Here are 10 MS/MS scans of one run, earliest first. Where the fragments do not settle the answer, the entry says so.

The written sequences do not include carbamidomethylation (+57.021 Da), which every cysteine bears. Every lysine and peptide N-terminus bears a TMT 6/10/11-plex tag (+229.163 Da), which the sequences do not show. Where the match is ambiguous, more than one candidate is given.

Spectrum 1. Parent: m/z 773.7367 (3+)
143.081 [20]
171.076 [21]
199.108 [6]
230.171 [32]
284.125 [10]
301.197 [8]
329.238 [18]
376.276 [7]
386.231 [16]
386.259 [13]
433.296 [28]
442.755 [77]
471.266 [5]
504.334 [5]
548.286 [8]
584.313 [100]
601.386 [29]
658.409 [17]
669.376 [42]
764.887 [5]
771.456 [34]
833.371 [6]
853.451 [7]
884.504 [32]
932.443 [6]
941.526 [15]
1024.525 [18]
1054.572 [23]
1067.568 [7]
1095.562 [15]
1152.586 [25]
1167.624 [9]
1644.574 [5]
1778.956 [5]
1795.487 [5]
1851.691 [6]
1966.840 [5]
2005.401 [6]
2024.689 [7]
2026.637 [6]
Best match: VGP(+15.99)P(+15.99)GPSGNAGP(+15.99)P(+15.99)GP(+15.99)P(+15.99)GPAGK - 75% or none of these - 25%
Neutral mass: 2318.188 Da
Identified fragments:
143.081 [20] internal GP(+15.99)-28
171.076 [21] internal GP(+15.99)
199.108 [6] ?
230.171 [32] tag ion
284.125 [10] internal GP(+15.99)P(+15.99)
301.197 [8] y4^2+
329.238 [18] b1
376.276 [7] y1
386.231 [16] y6^2+
386.259 [13] b2
433.296 [28] y2
442.755 [77] y7^2+
471.266 [5] y8^2+
504.334 [5] y3
548.286 [8] ?
584.313 [100] y10^2+
601.386 [29] y4
658.409 [17] y5
669.376 [42] b5
764.887 [5] ?
771.456 [34] y6
833.371 [6] ?
853.451 [7] ?
884.504 [32] y7
932.443 [6] ?
941.526 [15] y8
1024.525 [18] b9
1054.572 [23] y9
1067.568 [7] a10
1095.562 [15] b10
1152.586 [25] b11
1167.624 [9] y10
1644.574 [5] ?
1778.956 [5] ?
1795.487 [5] ?
1851.691 [6] ?
1966.840 [5] ?
2005.401 [6] ?
2024.689 [7] ?
2026.637 [6] ?

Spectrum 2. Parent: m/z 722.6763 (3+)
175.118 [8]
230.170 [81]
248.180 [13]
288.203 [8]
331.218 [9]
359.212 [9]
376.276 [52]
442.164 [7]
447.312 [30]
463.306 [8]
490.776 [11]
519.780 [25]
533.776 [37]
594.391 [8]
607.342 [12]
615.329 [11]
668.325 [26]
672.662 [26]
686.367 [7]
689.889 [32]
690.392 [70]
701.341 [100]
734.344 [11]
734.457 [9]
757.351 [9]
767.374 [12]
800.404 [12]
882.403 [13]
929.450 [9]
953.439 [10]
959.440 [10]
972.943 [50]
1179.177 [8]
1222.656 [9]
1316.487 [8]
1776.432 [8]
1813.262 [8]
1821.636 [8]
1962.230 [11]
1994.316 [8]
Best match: QQEANETLAEM(+15.99)EEELR at M+1 - 65% or none of these - 35%
Neutral mass: 2165.007 Da (M+1 peak)
Identified fragments:
175.118 [8] y1
230.170 [81] tag ion
248.180 [13] ?
288.203 [8] y2
331.218 [9] ?
359.212 [9] ?
376.276 [52] ?
442.164 [7] ?
447.312 [30] ?
463.306 [8] ?
490.776 [11] ?
519.780 [25] ?
533.776 [37] ?
594.391 [8] ?
607.342 [12] ?
615.329 [11] b3
668.325 [26] ?
672.662 [26] ?
686.367 [7] b4
689.889 [32] ?
690.392 [70] ?
701.341 [100] ?
734.344 [11] ?
734.457 [9] ?
757.351 [9] ?
767.374 [12] ?
800.404 [12] b5
882.403 [13] ?
929.450 [9] b6
953.439 [10] ?
959.440 [10] ?
972.943 [50] ?
1179.177 [8] ?
1222.656 [9] ?
1316.487 [8] ?
1776.432 [8] ?
1813.262 [8] ?
1821.636 [8] ?
1962.230 [11] ?
1994.316 [8] ?

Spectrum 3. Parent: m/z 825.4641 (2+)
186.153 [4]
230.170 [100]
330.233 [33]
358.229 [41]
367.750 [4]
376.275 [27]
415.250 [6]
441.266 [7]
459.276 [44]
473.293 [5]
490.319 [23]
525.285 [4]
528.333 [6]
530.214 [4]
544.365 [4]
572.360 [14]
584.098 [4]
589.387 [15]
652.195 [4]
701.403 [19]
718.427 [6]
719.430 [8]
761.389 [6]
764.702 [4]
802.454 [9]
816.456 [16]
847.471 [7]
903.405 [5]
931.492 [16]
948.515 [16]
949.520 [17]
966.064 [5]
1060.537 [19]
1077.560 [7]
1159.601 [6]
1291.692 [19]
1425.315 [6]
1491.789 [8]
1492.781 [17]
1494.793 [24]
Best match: QTIETEEVNK at M+1 - 99%
PTMs: only the fixed ones | Monoisotopic mass: 1647.9085 Da | Neutral mass: 1648.914 Da (M+1 peak)
Identified fragments:
186.153 [4] ?
230.170 [100] tag ion
330.233 [33] a1
358.229 [41] b1
367.750 [4] ?
376.275 [27] y1
415.250 [6] ?
441.266 [7] b2-18
459.276 [44] b2
473.293 [5] y2-17
490.319 [23] y2
525.285 [4] ?
528.333 [6] ?
530.214 [4] ?
544.365 [4] a3
572.360 [14] b3
584.098 [4] ?
589.387 [15] y3
652.195 [4] ?
701.403 [19] b4
718.427 [6] y4
719.430 [8] y4 iso1
761.389 [6] ?
764.702 [4] ?
802.454 [9] b5
816.456 [16] ?
847.471 [7] y5
903.405 [5] ?
931.492 [16] b6
948.515 [16] y6
949.520 [17] y6 iso1
966.064 [5] ?
1060.537 [19] b7
1077.560 [7] y7
1159.601 [6] b8
1291.692 [19] y9
1425.315 [6] ?
1491.789 [8] ?
1492.781 [17] ?
1494.793 [24] ?

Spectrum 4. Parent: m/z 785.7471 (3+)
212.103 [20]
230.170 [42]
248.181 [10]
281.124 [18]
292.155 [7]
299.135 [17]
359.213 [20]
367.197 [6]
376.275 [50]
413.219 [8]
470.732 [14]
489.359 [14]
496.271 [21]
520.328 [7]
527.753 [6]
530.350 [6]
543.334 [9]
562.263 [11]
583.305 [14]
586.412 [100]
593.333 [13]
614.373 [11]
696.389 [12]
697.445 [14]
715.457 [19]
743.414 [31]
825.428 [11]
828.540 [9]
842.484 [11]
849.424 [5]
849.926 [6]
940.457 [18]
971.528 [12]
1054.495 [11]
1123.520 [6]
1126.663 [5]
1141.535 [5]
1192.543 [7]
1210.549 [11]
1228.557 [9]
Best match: EHSLEDNSSPNSLEPLK at M+1 - 99%
PTMs: only the fixed ones | Monoisotopic mass: 2353.2167 Da | Neutral mass: 2354.219 Da (M+1 peak)
Identified fragments:
212.103 [20] internal PN
230.170 [42] tag ion
248.181 [10] ?
281.124 [18] internal SPN-18
292.155 [7] b3^2+
299.135 [17] internal SPN
359.213 [20] b1
367.197 [6] ?
376.275 [50] y1
413.219 [8] b5^2+
470.732 [14] b6^2+
489.359 [14] y2
496.271 [21] b2
520.328 [7] ?
527.753 [6] b7^2+
530.350 [6] ?
543.334 [9] ?
562.263 [11] b8-18^2+
583.305 [14] b3
586.412 [100] y3
593.333 [13] ?
614.373 [11] ?
696.389 [12] b4
697.445 [14] y4-18
715.457 [19] y4
743.414 [31] ?
825.428 [11] b5
828.540 [9] y5
842.484 [11] ?
849.424 [5] ?
849.926 [6] ?
940.457 [18] b6
971.528 [12] ?
1054.495 [11] b7
1123.520 [6] b8-18
1126.663 [5] y8
1141.535 [5] b8
1192.543 [7] ?
1210.549 [11] b9-18
1228.557 [9] b9

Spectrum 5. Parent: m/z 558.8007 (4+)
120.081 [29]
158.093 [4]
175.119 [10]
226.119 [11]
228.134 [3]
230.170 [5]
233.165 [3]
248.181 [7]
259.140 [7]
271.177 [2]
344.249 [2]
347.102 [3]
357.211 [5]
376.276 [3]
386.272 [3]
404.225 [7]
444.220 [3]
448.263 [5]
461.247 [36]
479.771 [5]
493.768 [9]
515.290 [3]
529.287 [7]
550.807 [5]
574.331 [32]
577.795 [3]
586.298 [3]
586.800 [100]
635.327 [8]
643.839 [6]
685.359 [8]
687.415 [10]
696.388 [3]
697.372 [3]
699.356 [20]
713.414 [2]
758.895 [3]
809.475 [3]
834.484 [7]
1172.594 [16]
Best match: RPTEICADPQFIIGGATR at M+1 - 99%
PTMs: only the fixed ones | Monoisotopic mass: 2230.1731 Da | Neutral mass: 2231.174 Da (M+1 peak)
Identified fragments:
120.081 [29] imm F
158.093 [4] y1-17
175.119 [10] y1
226.119 [11] internal PQ
228.134 [3] internal IGG
230.170 [5] tag ion
233.165 [3] ?
248.181 [7] ?
259.140 [7] y2-17
271.177 [2] ?
344.249 [2] ?
347.102 [3] internal CAD
357.211 [5] b4^2+
376.276 [3] ?
386.272 [3] b1
404.225 [7] y4
444.220 [3] y5-17
448.263 [5] ?
461.247 [36] y5
479.771 [5] ?
493.768 [9] b6^2+
515.290 [3] ?
529.287 [7] b7^2+
550.807 [5] ?
574.331 [32] y6
577.795 [3] b8-18^2+
586.298 [3] ?
586.800 [100] b8^2+
635.327 [8] b9^2+
643.839 [6] ?
685.359 [8] ?
687.415 [10] y7
696.388 [3] b4-17
697.372 [3] ?
699.356 [20] b10^2+
713.414 [2] b4
758.895 [3] ?
809.475 [3] b5-17
834.484 [7] y8
1172.594 [16] b8

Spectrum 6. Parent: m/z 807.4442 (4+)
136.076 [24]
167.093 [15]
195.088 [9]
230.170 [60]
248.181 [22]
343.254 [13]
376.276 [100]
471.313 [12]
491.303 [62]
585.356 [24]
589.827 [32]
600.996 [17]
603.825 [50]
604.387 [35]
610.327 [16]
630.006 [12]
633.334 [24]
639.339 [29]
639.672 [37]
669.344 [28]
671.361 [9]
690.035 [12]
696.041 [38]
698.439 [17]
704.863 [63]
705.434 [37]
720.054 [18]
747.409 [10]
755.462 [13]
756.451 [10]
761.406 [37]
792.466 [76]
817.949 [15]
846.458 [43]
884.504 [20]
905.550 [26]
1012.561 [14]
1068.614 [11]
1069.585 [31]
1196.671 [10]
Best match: IQNIGEQGHMALLGHSLGAYISTLDK at M+2 - 99%
PTMs: only the fixed ones | Monoisotopic mass: 3223.7429 Da | Neutral mass: 3225.748 Da (M+2 peak)
Identified fragments:
136.076 [24] imm Y
167.093 [15] internal GH-28
195.088 [9] internal GH
230.170 [60] tag ion
248.181 [22] ?
343.254 [13] b1
376.276 [100] y1
471.313 [12] b2
491.303 [62] y2
585.356 [24] b3
589.827 [32] ?
600.996 [17] ?
603.825 [50] b9^2+
604.387 [35] y3
610.327 [16] b15^3+
630.006 [12] ?
633.334 [24] ?
639.339 [29] b16^3+
639.672 [37] b16^3+ iso1
669.344 [28] b10^2+
671.361 [9] ?
690.035 [12] ?
696.041 [38] b18^3+
698.439 [17] b4
704.863 [63] b11^2+
705.434 [37] y4
720.054 [18] ?
747.409 [10] ?
755.462 [13] b5
756.451 [10] ?
761.406 [37] b12^2+
792.466 [76] y5
817.949 [15] b13^2+
846.458 [43] b14^2+
884.504 [20] b6
905.550 [26] y6
1012.561 [14] b7
1068.614 [11] y7
1069.585 [31] b8
1196.671 [10] y9

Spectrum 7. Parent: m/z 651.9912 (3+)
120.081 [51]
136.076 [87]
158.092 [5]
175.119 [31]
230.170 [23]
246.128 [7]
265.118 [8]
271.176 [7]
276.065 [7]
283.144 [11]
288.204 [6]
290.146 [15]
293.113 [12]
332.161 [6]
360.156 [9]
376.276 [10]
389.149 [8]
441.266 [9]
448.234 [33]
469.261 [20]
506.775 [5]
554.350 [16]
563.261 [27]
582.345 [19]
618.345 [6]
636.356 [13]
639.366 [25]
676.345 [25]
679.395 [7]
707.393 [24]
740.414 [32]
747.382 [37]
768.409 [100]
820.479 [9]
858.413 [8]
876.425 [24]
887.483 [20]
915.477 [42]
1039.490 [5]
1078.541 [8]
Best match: E(-18.01)QLGEFYEALDCLR - 90%
PTMs: dehydration on E1 | Monoisotopic mass: 1952.9505 Da | Neutral mass: 1952.952 Da
Identified fragments:
120.081 [51] imm F
136.076 [87] imm Y
158.092 [5] y1-17
175.119 [31] y1
230.170 [23] tag ion
246.128 [7] ?
265.118 [8] internal YE-28
271.176 [7] y2-17
276.065 [7] internal DC
283.144 [11] ?
288.204 [6] y2
290.146 [15] ?
293.113 [12] internal YE
332.161 [6] ?
360.156 [9] ?
376.276 [10] ?
389.149 [8] internal LDC
441.266 [9] a2
448.234 [33] y3
469.261 [20] b2
506.775 [5] ?
554.350 [16] a3
563.261 [27] y4
582.345 [19] b3
618.345 [6] ?
636.356 [13] ?
639.366 [25] b4
676.345 [25] y5
679.395 [7] ?
707.393 [24] ?
740.414 [32] a5
747.382 [37] y6
768.409 [100] b5
820.479 [9] ?
858.413 [8] y7-18
876.425 [24] y7
887.483 [20] a6
915.477 [42] b6
1039.490 [5] y8
1078.541 [8] b7

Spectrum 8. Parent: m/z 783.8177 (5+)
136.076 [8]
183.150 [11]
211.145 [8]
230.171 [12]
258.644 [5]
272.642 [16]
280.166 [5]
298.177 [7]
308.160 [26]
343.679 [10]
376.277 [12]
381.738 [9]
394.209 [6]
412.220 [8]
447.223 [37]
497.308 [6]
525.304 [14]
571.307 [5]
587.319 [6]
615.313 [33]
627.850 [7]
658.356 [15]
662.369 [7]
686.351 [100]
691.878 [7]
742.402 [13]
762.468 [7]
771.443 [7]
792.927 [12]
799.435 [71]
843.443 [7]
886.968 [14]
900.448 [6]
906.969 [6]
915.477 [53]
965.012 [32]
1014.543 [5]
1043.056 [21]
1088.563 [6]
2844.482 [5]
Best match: GCPAALPLSNLYETLGVVGSTTTQLYTDRTEK at M+1 - 98%
PTMs: only the fixed ones | Monoisotopic mass: 3913.0549 Da | Neutral mass: 3914.052 Da (M+1 peak)
Identified fragments:
136.076 [8] imm Y
183.150 [11] internal LP-28
211.145 [8] internal LP
230.171 [12] tag ion
258.644 [5] ?
272.642 [16] ?
280.166 [5] internal PLS-18
298.177 [7] internal PLS
308.160 [26] ?
343.679 [10] ?
376.277 [12] y1
381.738 [9] y4^2+
394.209 [6] ?
412.220 [8] internal PLSN
447.223 [37] b2
497.308 [6] ?
525.304 [14] internal PLSNL
571.307 [5] y7^2+
587.319 [6] a4
615.313 [33] b4
627.850 [7] y8^2+
658.356 [15] a5
662.369 [7] ?
686.351 [100] b5
691.878 [7] y9^2+
742.402 [13] y10^2+
762.468 [7] y4
771.443 [7] a6
792.927 [12] y11^2+
799.435 [71] b6
843.443 [7] y12^2+
886.968 [14] y13^2+
900.448 [6] ?
906.969 [6] y14-17^2+
915.477 [53] y14^2+
965.012 [32] y15^2+
1014.543 [5] y16^2+
1043.056 [21] y17^2+
1088.563 [6] ?
2844.482 [5] ?

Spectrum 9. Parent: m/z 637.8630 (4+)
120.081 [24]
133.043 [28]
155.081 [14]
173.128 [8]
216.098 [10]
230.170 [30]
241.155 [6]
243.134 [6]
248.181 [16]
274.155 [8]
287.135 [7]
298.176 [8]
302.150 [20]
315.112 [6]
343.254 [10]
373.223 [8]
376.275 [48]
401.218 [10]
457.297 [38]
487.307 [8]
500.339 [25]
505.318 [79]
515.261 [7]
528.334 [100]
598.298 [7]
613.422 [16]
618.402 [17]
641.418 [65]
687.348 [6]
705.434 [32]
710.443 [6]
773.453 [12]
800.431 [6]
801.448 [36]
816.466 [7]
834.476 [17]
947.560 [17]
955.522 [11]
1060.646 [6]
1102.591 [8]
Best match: LNAICPGFVNTAILESIEK at M+1 - 98%
PTMs: only the fixed ones | Monoisotopic mass: 2546.4184 Da | Neutral mass: 2547.423 Da (M+1 peak)
Identified fragments:
120.081 [24] imm F
133.043 [28] imm C(cam)
155.081 [14] internal PG
173.128 [8] ?
216.098 [10] internal NT
230.170 [30] tag ion
241.155 [6] ?
243.134 [6] internal LE
248.181 [16] ?
274.155 [8] ?
287.135 [7] internal NTA
298.176 [8] ?
302.150 [20] internal PGF
315.112 [6] internal CPG
343.254 [10] b1
373.223 [8] ?
376.275 [48] y1
401.218 [10] internal PGFV
457.297 [38] b2
487.307 [8] y2-18
500.339 [25] a3
505.318 [79] y2
515.261 [7] internal PGFVN
528.334 [100] b3
598.298 [7] ?
613.422 [16] a4
618.402 [17] y3
641.418 [65] b4
687.348 [6] ?
705.434 [32] y4
710.443 [6] ?
773.453 [12] a5
800.431 [6] ?
801.448 [36] b5
816.466 [7] y5-18
834.476 [17] y5
947.560 [17] y6
955.522 [11] b7
1060.646 [6] y7
1102.591 [8] b8

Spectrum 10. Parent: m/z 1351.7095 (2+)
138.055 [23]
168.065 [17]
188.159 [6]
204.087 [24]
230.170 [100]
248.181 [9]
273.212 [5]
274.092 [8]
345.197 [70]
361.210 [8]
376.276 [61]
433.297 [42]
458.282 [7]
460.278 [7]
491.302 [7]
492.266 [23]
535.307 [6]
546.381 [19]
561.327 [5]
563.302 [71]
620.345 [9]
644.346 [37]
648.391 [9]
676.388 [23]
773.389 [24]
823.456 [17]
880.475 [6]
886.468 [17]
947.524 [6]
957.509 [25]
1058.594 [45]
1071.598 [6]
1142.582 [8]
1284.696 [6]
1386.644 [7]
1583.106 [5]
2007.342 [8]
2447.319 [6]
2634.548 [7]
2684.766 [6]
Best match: DFAIFGFDEDLQQEGTLLGK at M+1 - 98%
PTMs: only the fixed ones | Monoisotopic mass: 2700.4052 Da | Neutral mass: 2701.404 Da (M+1 peak)
Identified fragments:
138.055 [23] ?
168.065 [17] ?
188.159 [6] ?
204.087 [24] ?
230.170 [100] tag ion
248.181 [9] ?
273.212 [5] ?
274.092 [8] ?
345.197 [70] b1
361.210 [8] ?
376.276 [61] y1
433.297 [42] y2
458.282 [7] ?
460.278 [7] ?
491.302 [7] ?
492.266 [23] b2
535.307 [6] a3
546.381 [19] y3
561.327 [5] ?
563.302 [71] b3
620.345 [9] ?
644.346 [37] ?
648.391 [9] a4
676.388 [23] b4
773.389 [24] ?
823.456 [17] b5
880.475 [6] b6
886.468 [17] ?
947.524 [6] ?
957.509 [25] ?
1058.594 [45] ?
1071.598 [6] ?
1142.582 [8] b8
1284.696 [6] ?
1386.644 [7] b10
1583.106 [5] ?
2007.342 [8] ?
2447.319 [6] ?
2634.548 [7] ?
2684.766 [6] ?

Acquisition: Sample species: Homo sapiens. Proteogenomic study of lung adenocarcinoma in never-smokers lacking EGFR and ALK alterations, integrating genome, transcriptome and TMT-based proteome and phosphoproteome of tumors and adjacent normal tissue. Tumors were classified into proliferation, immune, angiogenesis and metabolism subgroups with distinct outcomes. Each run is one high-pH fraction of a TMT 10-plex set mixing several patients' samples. Sample conditions: material: lung tissue; clinical group: never-smoker lung adenocarcinoma without EGFR or ALK alteration; extract: tryptic peptides, high-pH reversed-phase fraction, global proteome; fraction: 17. enzyme=trypsin. Tandem mass spectra were obtained on Q Exactive by means of HCD fragmentation.